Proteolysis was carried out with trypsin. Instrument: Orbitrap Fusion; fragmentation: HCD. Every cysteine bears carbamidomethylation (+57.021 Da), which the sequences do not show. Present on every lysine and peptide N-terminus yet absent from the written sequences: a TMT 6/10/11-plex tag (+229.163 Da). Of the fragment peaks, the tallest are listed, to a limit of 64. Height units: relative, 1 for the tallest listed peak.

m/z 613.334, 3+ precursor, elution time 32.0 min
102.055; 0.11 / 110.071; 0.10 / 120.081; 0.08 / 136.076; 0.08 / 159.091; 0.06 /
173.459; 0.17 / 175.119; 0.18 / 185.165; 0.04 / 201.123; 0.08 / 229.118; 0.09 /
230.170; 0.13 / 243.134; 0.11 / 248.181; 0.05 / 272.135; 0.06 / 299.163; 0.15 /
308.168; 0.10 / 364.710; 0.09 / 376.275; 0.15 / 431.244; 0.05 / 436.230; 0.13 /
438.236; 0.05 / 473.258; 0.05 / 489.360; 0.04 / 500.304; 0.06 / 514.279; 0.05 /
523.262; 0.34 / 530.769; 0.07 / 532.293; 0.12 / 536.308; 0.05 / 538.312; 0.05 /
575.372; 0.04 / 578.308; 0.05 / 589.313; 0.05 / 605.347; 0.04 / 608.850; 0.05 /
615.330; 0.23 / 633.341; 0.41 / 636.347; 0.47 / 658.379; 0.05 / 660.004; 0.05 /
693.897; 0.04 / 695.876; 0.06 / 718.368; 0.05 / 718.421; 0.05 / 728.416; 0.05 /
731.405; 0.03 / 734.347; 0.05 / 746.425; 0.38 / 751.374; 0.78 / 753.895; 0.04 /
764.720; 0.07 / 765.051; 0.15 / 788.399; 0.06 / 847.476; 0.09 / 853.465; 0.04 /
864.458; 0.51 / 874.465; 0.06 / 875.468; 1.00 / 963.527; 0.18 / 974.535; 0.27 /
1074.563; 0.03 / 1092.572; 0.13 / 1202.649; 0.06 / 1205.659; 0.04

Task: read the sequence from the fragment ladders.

Neutral mass 1836.980 Da (precursor m/z 613.334, 3+).

y series | from C-terminus | start H2O + H+ (19.018):
y1 175.119: +156.101 = R
y3 436.230: +261.111 = perhaps F + N (order unknown)
y4 523.262: +87.032 = S
y5 636.347: +113.085 = L/I
y6 751.374: +115.027 = D
y7 864.458: +113.084 = L/I
y8 963.527: +99.069 = V
y9 1092.572: +129.045 = E
y10 1205.659: +113.087 = L/I
The whole peptide (MH+) lies 632.33 above the last y ion, matching an unresolved gap

b fragments, read from the N-terminus, starting with one proton (1.007):
b2 431.244: +430.237 = perhaps N + S, after taking off the terminal +229.16 (order unknown)
b3 532.293: +101.049 = T
b4 633.341: +101.048 = T
b5 746.425: +113.084 = L/I
b6 875.468: +129.043 = E
b7 974.535: +99.067 = V
b9 1202.649: +228.114 = perhaps D + L/I, or E + V (order unknown)

Putting the steps together: {430.237}TTLEVLDLS{261.111}R. This is not a full sequence. L is written for L/I.

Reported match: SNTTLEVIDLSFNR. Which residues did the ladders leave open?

430.237 = (tmt)-SN (calculated 430.238)
261.111 = FN (calculated 261.111)
Whole peptide: calculated 1836.978 Da, measured 1836.980.

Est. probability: 99%
What each peak is: 102.06: immonium E | 120.08: immonium F | 175.12: y1 | 201.12: int LS | 229.12: int EV | 230.17: intact tag | 243.13: int LE | 272.14: y2-NH3 | 431.24: b2 | 436.23: y3 | 473.26: y8-H2O++ | 514.28: b3-H2O | 523.26: y4 | 532.29: b3 | 605.35: a4 | 615.33: b4-H2O | 633.34: b4 | 636.35: y5 | 728.42: b5-H2O | 734.35: y6-NH3 | 746.43: b5 | 751.37: y6 | 847.48: a6 | 864.46: y7 | 875.47: b6 | 963.53: y8 | 974.54: b7 | 1074.56: y9-H2O | 1092.57: y9 | 1202.65: b9 | 1205.66: y10